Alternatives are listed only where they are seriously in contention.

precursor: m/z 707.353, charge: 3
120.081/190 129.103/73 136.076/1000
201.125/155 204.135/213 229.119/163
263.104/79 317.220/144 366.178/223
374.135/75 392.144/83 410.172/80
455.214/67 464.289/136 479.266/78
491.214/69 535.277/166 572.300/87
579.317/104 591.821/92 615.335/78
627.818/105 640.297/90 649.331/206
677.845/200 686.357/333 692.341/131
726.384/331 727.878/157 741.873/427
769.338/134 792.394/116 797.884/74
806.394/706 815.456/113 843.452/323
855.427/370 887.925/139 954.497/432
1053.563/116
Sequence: VEHINLHPELDGQEYVVE - 0.90
Mods: none
Matched intensity: 54%
Backbone bonds with an ion: 11 of 17
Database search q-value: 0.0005
From protein: DNA topoisomerase 1 (TOP1, P11387)
Protein positions: 509-526
Organism: Homo sapiens
Observed mass: 2119.037 Da
Order taken from the database: V1-E2, N5-H7, P8-E9, V16-E18
Explained peaks:
mz,ion
136.076,imm(Y)
806.394,b14 2+
741.873,b13 2+
843.452,b7
366.178,b3
649.331,b11 2+
677.845,b12 2+
535.277,b9 2+
229.119,b2
201.125,a2
887.925,b15 2+
815.456,a7
591.821,b10 2+
640.297,internal PELDGQ
479.266,b4
797.884,b14-NH3 2+
455.214,internal PELD

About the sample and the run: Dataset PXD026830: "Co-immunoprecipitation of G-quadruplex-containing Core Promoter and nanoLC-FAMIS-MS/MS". The sample originates from Homo sapiens. The sample: strain: HEK293T; material: nuclear extract; extract: pull-down with biotinylated G4-containing core promoter DNA; treatment: vehicle (DMSO). For digestion, trypsin was used. Instrument and fragmentation method: Orbitrap Exploris 480, HCD.